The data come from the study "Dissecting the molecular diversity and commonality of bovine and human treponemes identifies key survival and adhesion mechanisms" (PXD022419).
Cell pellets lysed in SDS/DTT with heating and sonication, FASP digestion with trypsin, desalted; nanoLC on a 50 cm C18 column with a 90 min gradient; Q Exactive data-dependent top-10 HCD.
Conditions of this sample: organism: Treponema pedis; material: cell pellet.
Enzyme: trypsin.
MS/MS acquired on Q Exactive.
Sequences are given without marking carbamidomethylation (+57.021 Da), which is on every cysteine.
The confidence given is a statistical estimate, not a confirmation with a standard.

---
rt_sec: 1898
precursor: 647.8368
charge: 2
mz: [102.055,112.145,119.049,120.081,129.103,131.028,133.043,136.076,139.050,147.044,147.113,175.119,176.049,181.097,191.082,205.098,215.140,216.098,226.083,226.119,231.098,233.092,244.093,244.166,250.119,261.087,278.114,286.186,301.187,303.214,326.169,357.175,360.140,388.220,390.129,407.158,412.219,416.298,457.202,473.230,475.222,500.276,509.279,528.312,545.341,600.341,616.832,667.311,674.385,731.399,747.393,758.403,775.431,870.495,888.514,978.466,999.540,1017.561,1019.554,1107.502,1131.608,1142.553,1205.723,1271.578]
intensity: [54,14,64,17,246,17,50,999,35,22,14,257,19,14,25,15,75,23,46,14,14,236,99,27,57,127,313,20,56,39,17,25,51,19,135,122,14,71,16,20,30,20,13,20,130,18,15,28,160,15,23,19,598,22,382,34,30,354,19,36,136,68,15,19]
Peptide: YNELTEELKR [99%]
Modifications: none; Monoisotopic mass: 1293.6565 Da; Mass error: +2.0 ppm; Matched intensity: 78%; Protein: Chaperone protein DnaK (dnaK, S6A8V5); Position in protein: 77-86; Precursor neutral mass: 1293.659 Da
Peak assignments: {"Imm-Y": 136.08, "y(6)": 775.43, "y(7)": 888.51, "y(8)": 1017.56, "b(2)": 278.11, "y(1)": 175.12, "y(5)": 674.39, "y(9)": 1131.61, "b(3)-NH3": 390.13, "y(4)": 545.34, "b(2)-NH3": 261.09, "b(3)": 407.16, "int(NE)": 244.09, "int(LT)": 215.14, "y(3)": 416.30, "a(2)": 250.12, "Imm-E": 102.06, "int(TEE)": 360.14, "int(NE-H2O)": 226.08, "y(2)": 303.21, "y(8)-H2O": 999.54, "int(NEL)": 357.18, "int(NE-CO)": 216.10, "y(7)-H2O": 870.50, "y(2)-NH3": 286.19, "y(4)-NH3": 528.31, "y(8)-H2O++": 500.28, "y(6)-NH3": 758.40, "y(6)++": 388.22, "int(TE)": 231.10, "y(8)++": 509.28}